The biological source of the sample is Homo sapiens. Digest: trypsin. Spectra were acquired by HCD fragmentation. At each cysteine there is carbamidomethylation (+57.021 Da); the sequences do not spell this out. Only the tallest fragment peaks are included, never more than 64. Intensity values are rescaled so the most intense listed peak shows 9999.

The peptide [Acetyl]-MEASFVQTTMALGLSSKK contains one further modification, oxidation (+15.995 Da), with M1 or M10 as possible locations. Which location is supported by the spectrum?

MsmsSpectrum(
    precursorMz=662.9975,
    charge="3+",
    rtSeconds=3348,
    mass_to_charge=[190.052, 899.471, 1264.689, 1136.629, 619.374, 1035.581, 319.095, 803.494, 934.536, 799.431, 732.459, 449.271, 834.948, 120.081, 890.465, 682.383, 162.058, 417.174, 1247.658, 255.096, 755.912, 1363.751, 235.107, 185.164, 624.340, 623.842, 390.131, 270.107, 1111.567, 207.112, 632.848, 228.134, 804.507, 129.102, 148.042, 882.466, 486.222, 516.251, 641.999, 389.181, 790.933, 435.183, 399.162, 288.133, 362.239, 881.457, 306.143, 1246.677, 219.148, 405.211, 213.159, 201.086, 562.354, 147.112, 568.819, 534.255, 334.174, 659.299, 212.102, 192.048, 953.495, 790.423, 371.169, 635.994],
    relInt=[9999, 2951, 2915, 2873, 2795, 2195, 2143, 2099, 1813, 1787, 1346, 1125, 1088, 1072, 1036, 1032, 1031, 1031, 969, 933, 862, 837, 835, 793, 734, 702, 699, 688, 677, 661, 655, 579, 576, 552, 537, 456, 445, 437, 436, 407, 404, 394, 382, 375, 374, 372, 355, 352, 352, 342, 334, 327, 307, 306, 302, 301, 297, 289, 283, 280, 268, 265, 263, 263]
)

M1 is the site: [Acetyl]-M[Oxidation]EASFVQTTMALGLSSKK. b1 at 190.052, y17^2+ at 899.471 and y12 at 1264.689 can be explained by M1 but not by M10.

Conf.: very strong, 99%
Assigned peaks:
120.081 immonium F
129.102 y1-H2O
147.112 y1
162.058 a1
190.052 b1
201.086 internal EA
207.112 internal SF-CO
228.134 internal VQ
235.107 internal SF
255.096 b2-CH4SO
288.133 internal ASF-H2O
306.143 internal ASF
319.095 b2
334.174 internal SFV
362.239 y3
390.131 b3
405.211 internal ASFV
435.183 internal EASF
449.271 y4
562.354 y5
568.819 y11^2+
619.374 y6
623.842 y12-H2O^2+
624.340 y12-NH3^2+
632.848 y12^2+
659.299 b6-CH4SO
682.383 y13^2+
732.459 y7
755.912 y14^2+
790.423 y15-H2O^2+
799.431 y15^2+
803.494 y8
834.948 y16^2+
890.465 y17-H2O^2+
899.471 y17^2+
934.536 y9
1035.581 y10
1136.629 y11
1246.677 y12-H2O
1247.658 y12-NH3
1264.689 y12
1363.751 y13